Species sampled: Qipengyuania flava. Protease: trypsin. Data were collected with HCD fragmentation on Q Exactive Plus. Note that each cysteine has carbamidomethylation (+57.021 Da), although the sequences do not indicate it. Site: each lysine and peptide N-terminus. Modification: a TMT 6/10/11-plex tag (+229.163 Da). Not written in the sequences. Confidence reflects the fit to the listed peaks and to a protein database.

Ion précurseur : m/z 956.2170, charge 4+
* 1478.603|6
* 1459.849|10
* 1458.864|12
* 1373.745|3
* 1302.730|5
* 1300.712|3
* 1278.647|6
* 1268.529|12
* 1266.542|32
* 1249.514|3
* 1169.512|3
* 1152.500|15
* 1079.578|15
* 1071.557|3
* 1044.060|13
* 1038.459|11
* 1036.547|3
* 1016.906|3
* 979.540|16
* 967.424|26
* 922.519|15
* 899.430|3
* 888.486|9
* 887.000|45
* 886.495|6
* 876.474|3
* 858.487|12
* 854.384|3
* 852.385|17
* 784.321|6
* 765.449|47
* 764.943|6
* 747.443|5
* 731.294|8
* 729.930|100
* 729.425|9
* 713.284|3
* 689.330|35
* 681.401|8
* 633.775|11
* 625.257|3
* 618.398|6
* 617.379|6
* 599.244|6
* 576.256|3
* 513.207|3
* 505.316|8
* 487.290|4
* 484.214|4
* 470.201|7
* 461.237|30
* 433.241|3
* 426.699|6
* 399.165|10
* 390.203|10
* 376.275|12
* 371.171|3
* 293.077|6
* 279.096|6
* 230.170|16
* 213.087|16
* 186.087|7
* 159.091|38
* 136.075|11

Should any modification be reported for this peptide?
Nope.

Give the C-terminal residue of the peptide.
Lysine (K).

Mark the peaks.
376.275 -> y1 +K, 505.316 -> y2 +E, 618.398 -> y3 +I, 747.443 -> y4 +E, 876.474 -> y5 +E, 617.379 -> y6²⁺ +K, 681.401 -> y8²⁺ +GA, 1458.864 -> y9 +P, 729.930 -> y9²⁺, 765.449 -> y10²⁺ +A, 858.487 -> y11²⁺ +W, 887.000 -> y12²⁺ +G, 922.519 -> y13²⁺ +A, 979.540 -> y14²⁺ +N, 1044.060 -> y15²⁺ +E, 1079.578 -> y16²⁺ +A, 1278.647 -> y19²⁺ +PDW, 390.203 -> b1 +C, 461.237 -> b2 +A, 689.330 -> b4 +PM, 852.385 -> b5 +Y, 967.424 -> b6 +D, 1038.459 -> b7 +A, 1152.500 -> b8 +N, 1266.542 -> b9 +N, 1478.603 -> b11 +PD, 729.425 -> y4-H2O, 1249.514 -> b9-NH3, 433.241 -> a2, 186.087 -> int AN, 213.087 -> int PD, 279.096 -> int YD, 399.165 -> int PDW, 470.201 -> int PDWA, 513.207 -> int NPDW, 599.244 -> int PDWAE, 713.284 -> int PDWAEN, 136.075 -> imm. Y, 159.091 -> imm. W, 230.170 -> whole tag

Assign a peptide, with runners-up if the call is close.
#1 CAPMYDANNPDWAENAGWAPGAKEEIEK (high, 99%)

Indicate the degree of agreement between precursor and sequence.
theoretical_mz=956.2181; error=-1.2 ppm.

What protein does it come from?
S-adenosylmethionine synthase (metK, A0A3T1CEF6), residues 60 to 87.

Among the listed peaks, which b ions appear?
b1, b2, b4, b5, b6, b7, b8, b9 and b11.

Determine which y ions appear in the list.
y1, y2, y3, y4, y5, y6, y8, y9, y10, y11, y12, y13, y14, y15, y16 and y19.